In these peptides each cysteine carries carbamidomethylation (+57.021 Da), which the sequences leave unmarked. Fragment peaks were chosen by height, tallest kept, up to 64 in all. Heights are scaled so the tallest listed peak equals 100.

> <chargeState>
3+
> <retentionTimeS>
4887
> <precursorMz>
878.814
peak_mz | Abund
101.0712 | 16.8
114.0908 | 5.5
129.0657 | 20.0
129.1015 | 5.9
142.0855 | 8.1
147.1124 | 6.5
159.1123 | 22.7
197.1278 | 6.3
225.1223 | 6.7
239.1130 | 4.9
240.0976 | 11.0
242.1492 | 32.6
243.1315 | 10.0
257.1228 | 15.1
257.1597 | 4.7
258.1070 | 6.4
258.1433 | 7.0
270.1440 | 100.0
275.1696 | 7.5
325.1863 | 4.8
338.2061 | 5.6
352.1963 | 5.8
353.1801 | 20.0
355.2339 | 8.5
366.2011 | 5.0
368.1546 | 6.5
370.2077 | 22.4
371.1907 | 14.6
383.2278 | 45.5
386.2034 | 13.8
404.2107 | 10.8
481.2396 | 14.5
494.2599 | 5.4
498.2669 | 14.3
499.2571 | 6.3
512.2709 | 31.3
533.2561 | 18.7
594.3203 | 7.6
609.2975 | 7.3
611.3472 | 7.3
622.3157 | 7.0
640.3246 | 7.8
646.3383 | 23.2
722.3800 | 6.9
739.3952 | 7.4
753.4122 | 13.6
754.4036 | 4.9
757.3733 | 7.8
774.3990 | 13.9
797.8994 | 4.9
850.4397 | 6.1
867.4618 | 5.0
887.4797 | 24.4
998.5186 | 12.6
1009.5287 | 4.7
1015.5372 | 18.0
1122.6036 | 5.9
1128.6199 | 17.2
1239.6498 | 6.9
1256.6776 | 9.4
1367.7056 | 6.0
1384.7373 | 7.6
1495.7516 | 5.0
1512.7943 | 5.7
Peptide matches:
  [+27.9949]-LQLEQIQQLQQQLQLQLEEQK - medium, 80%
  another sequence or form - very low, 20%
Observed mass: 2633.420 Da
Peaks accounted for:
- y1, 147.1124
- y2, 275.1696
- y3, 404.2107
- y4, 533.2561
- y5, 646.3383
- y6, 774.3990
- y7, 887.4797
- y8, 1015.5372
- y9, 1128.6199
- y10, 1256.6776
- y11, 1384.7373
- y12, 1512.7943
- b1, 142.0855
- b2, 270.1440
- b3, 383.2278
- b4, 512.2709
- b5, 640.3246
- b6, 753.4122
- b8, 1009.5287
- b9, 1122.6036
- y1-H2O, 129.1015
- y2-H2O, 257.1597
- y2-NH3, 258.1433
- y3-H2O, 386.2034
- y6-NH3, 757.3733
- y8-NH3, 998.5186
- y10-NH3, 1239.6498
- y11-NH3, 1367.7056
- b3-NH3, 366.2011
- b4-H2O, 494.2599
- b5-H2O, 622.3157
- a1, 114.0908
- a2, 242.1492
- a3, 355.2339
- internal LE-H2O, 225.1223
- internal EQ-H2O, 240.0976
- internal LE, 243.1315
- internal QQ, 257.1228
- internal EQ, 258.1070
- internal QLE-H2O, 353.1801
- internal QIQ, 370.2077
- internal QLE, 371.1907
- internal QIQQ, 498.2669
- Q immonium, 101.0712
- b6 13C, 754.4036

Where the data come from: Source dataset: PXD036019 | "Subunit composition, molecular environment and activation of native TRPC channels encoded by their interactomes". The study covers Mus musculus and Rattus norvegicus. Cleavage enzyme: trypsin.